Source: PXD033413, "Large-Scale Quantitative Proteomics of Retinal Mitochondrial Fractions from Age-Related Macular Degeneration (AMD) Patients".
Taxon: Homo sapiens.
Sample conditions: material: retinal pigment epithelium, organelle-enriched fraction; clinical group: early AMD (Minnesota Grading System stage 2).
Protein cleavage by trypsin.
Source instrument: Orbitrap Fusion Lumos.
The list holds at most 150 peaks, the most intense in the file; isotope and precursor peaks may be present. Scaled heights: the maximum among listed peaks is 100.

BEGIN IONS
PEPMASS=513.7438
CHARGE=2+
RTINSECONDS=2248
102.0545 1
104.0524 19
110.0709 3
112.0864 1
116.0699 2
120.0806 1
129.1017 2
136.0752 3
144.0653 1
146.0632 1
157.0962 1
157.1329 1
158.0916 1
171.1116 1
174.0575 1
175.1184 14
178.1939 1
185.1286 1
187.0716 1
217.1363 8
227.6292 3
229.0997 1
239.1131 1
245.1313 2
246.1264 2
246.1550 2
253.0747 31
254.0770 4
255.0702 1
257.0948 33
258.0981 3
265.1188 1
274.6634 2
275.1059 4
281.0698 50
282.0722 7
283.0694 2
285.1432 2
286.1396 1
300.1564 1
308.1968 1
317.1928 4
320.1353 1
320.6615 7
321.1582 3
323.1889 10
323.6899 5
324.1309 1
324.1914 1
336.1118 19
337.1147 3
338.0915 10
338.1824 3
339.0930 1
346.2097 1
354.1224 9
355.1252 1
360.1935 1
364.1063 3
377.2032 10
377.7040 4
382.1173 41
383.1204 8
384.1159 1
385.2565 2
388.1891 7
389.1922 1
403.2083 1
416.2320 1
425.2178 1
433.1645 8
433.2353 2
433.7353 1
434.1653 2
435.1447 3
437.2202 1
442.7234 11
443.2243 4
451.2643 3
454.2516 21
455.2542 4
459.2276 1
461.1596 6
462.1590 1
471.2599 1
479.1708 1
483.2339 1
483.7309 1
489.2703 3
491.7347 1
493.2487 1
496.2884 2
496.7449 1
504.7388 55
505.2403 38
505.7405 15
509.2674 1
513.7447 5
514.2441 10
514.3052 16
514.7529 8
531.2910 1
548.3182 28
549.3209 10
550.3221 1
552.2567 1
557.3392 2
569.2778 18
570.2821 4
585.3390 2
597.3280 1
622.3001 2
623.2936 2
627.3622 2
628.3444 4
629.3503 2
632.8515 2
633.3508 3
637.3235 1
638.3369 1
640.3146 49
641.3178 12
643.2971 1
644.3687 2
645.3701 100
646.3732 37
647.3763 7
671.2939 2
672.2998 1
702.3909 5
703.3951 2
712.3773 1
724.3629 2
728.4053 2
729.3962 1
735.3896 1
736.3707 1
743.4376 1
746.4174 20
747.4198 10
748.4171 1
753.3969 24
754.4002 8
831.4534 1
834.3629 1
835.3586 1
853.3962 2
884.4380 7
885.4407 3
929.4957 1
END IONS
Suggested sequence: C(+39.99)HTPPLYR (likely)
Measured neutral mass: 1025.473 Da
Matched peaks: 175.12 [y_1]; 338.18 [y_2]; 451.26 [y_3]; 548.32 [y_4]; 274.66 [y_4 2+]; 645.37 [y_5]; 323.19 [y_5 2+]; 746.42 [y_6]; 281.07 [b_2]; 382.12 [b_3]; 479.17 [b_4]; 158.09 [y_1-NH3]; 321.16 [y_2-NH3]; 531.29 [y_4-NH3]; 628.34 [y_5-NH3]; 728.41 [y_6-H2O]; 729.40 [y_6-NH3]; 433.24 [y_7-H2O 2+]; 364.11 [b_3-H2O]; 461.16 [b_4-H2O]; 671.29 [b_6-H2O]; 834.36 [b_7-H2O]; 253.07 [a_2]; 354.12 [a_3]; 504.74 [p-H2O 2+]; 513.74 [p 2+]; 239.11 [HT internal]; 308.20 [PPL internal]; 471.26 [PPLY internal]; 110.07 [imm. H]; 112.09 [imm. R-NH3]; 136.08 [imm. Y]; 254.08 [a_2 iso1]; 282.07 [b_2 iso1]; 323.69 [y_5 2+ iso1]; 324.19 [y_5 2+ iso2]; 355.13 [a_3 iso1]; 383.12 [b_3 iso1]; 433.74 [y_7-H2O 2+ iso1]; 462.16 [b_4-H2O iso1]; 505.24 [p-H2O 2+ iso1]; 505.74 [p-H2O 2+ iso2]; 549.32 [y_4 iso1]; 550.32 [y_4 iso2]; 629.35 [y_5-NH3 iso1]; 646.37 [y_5 iso1]; 647.38 [y_5 iso2]; 672.30 [b_6-H2O iso1]; 747.42 [y_6 iso1]; 748.42 [y_6 iso2]